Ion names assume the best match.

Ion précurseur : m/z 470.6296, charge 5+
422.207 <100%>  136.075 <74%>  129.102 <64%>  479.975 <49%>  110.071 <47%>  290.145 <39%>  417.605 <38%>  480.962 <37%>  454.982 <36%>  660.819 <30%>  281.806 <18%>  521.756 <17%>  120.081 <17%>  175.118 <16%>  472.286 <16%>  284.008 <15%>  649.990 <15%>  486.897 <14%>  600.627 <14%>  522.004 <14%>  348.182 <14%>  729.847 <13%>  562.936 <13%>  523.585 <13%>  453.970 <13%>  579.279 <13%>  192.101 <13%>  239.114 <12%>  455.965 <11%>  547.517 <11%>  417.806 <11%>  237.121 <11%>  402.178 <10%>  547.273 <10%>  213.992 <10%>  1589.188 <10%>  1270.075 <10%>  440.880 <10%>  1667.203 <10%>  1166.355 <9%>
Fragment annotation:
175.118 y1 +R
290.145 y2 +D
422.207 y7++
281.806 y7+++
348.182 y9+++ +AK
579.279 y10++ +D
660.819 y11++ +Y
440.880 y11+++
562.936 y14+++ +TQH
600.627 y15+++ +L
417.605 y17^5 +HF
402.178 b3 +YTH
237.121 a2
239.114 int. TH
110.071 imm. H
120.081 imm. F
136.075 imm. Y
417.806 y17^5 iso1
Shortlist:
- YTHFLTQHYDAKPQGRDDR isolated at M+1 | 0.90
PTMs: none; Chemical formula: C103H150N32O32; Monoisotopic mass: 2347.1094 Da; Intensity explained: 54%; Backbone bonds with an ion: 10 of 18; Observed mass: 2348.112 Da (M+1 peak); Order not fixed by the main ion series: Y1-T2, T6-H8, A11-K12, P13-D17

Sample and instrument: The sample originates from Homo sapiens. Digestion enzyme: trypsin. The spectra were recorded with HCD fragmentation.